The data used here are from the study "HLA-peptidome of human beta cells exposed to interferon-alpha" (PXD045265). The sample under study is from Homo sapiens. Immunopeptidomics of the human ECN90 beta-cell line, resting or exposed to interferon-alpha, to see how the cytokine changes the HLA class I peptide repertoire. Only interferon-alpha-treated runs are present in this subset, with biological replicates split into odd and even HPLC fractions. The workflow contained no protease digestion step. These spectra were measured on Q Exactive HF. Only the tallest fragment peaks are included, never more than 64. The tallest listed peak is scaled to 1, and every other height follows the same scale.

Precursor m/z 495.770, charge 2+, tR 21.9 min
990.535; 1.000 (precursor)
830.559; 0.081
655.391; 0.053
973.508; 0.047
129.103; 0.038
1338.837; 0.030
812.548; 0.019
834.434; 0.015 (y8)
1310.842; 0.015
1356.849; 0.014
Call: RLAETSASR - 0.60